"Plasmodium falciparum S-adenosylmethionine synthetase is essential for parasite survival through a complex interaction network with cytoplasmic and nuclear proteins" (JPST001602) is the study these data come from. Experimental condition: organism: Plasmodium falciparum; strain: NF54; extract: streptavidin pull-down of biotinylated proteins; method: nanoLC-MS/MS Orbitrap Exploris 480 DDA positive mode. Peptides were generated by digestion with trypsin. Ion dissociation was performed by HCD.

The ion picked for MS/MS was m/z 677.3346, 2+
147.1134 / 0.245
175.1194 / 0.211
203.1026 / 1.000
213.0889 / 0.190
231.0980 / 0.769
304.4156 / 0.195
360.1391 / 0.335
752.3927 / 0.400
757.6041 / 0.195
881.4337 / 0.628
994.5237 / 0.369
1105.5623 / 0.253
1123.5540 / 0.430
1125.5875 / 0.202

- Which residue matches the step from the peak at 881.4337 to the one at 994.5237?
  The step is 113.0900; leucine or isoleucine (L/I) has residue mass 113.0841 and matches it.

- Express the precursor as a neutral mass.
  Neutral mass = 2 × (m/z − 1.00728) = 1352.655 Da.

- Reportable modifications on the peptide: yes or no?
  None.

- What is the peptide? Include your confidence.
  #1 TEELEDVYISR	99%

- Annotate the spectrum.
  m/z 175.1194: y1
m/z 203.1026: a2
m/z 213.0889: b2-H2O
m/z 231.0980: b2
m/z 360.1391: b3
m/z 752.3927: y6
m/z 881.4337: y7
m/z 994.5237: y8
m/z 1105.5623: y9-H2O
m/z 1123.5540: y9

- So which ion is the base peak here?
  The ion a2 accounts for m/z 203.1026: the first 2 residues (TE), charge 1+, minus CO.